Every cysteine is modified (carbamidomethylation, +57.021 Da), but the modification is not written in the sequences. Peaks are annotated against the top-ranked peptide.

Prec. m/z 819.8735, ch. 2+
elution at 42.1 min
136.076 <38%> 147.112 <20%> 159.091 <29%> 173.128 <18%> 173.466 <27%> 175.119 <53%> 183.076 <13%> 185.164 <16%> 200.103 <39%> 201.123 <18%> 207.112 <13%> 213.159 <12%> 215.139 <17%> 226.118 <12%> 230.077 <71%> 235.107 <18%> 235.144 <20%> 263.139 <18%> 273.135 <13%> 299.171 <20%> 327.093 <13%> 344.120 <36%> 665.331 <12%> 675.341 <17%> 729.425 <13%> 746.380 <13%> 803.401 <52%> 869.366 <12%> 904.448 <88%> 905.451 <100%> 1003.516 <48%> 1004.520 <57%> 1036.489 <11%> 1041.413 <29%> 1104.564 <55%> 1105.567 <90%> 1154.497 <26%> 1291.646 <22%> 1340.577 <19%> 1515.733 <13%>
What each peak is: 230.077 internal-GDG, 175.119 y1, 200.103 b2, 136.076 immonium Y, 159.091 immonium W, 1041.413 y9, 1154.497 y10, 299.171 b3, 1340.577 y11, 183.076 b2-NH3, 869.366 y7
Sequence: AQVWLGDGYDEETR
Assignment confidence: 90%
Monoisotopic mass: 1637.7322 Da
Precursor error: +0.2 ppm
Backbone bonds with an ion: 6 of 13
Observed mass: 1637.732 Da
Order not shown by the fragments: A1-Q2, G6-D7, G8-T13

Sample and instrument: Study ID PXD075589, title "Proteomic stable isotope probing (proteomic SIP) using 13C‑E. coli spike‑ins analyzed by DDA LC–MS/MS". Conditions of this sample: organism: mouse gut microbiome with Escherichia coli spike-in; material: feces peptides spiked with E. coli peptides; treatment: 13C-labeled E. coli peptide spike-in; dose: 2 atom% 13C. The peptides come from proteins digested with trypsin. MS instrument: Orbitrap Fusion | fragmentation: HCD.